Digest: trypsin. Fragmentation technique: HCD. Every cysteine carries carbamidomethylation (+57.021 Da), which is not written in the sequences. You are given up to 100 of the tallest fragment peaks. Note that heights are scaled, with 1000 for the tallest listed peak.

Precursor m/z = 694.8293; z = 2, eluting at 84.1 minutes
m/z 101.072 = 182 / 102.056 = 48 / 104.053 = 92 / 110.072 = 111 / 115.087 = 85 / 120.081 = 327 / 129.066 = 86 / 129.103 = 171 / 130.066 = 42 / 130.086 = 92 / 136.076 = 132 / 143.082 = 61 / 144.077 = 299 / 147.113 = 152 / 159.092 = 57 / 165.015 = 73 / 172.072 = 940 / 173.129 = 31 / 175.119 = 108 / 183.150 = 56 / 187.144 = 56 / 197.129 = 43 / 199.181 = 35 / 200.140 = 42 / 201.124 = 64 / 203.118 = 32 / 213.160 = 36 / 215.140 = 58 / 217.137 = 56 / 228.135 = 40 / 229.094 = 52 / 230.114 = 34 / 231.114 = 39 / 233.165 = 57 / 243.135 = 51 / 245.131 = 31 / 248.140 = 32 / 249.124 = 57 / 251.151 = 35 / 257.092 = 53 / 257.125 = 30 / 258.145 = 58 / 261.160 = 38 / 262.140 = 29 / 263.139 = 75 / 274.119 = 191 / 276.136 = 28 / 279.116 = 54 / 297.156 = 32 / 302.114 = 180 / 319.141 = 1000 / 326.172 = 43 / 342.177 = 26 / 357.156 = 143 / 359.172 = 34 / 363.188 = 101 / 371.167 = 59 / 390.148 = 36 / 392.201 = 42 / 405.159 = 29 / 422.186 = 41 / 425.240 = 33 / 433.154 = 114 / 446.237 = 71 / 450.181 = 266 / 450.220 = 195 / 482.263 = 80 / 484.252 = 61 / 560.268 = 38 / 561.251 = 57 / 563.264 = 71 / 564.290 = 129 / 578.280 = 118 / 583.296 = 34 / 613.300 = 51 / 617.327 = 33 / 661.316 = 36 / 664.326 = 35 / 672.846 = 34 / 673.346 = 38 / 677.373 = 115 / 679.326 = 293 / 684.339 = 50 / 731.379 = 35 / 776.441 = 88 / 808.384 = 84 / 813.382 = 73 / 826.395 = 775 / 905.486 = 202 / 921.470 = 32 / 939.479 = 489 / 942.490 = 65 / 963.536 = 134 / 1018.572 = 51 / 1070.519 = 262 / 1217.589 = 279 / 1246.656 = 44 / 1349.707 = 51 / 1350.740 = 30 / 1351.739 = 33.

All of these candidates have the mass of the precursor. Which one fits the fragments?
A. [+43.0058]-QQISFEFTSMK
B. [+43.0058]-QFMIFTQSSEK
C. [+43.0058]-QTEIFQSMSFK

[+43.0058]-QFMIFTQSSEK, labeled B.

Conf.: confident
Peak labels:
| m/z | ion |
|---|---|
| 319.14 | b2+ |
| 172.07 | b1+ |
| 826.40 | y7+ |
| 939.48 | y8+ |
| 120.08 | imm(F) |
| 144.08 | a1+ |
| 679.33 | y6+ |
| 1217.59 | y10+ |
| 450.18 | b3+ |
| 1070.52 | y9+ |
| 450.22 | y4+ |
| 101.07 | imm(Q) |
| 302.11 | b2-NH3+ |
| 129.10 | y1-H2O+ |
| 147.11 | y1+ |
| 578.28 | y5+ |
| 433.15 | b3-NH3+ |
| 363.19 | y3+ |
| 104.05 | imm(M) |
| 130.09 | y1-NH3+ |
| 808.38 | y7-H2O+ |
| 563.26 | b4+ |
| 258.15 | y2-H2O+ |
| 249.12 | internal FT |
| 233.17 | internal IF-CO |
| 561.25 | y5-NH3+ |
| 217.14 | internal MI-CO |
| 279.12 | internal FM |
| 102.06 | imm(E) |
| 392.20 | internal FMI |
| 422.19 | a3+ |
| 231.11 | internal FT-H2O |
| 560.27 | y5-H2O+ |
| 261.16 | internal IF |
| 661.32 | y6-H2O+ |
| 230.11 | internal TQ |
| 921.47 | y8-H2O+ |
| 245.13 | internal MI |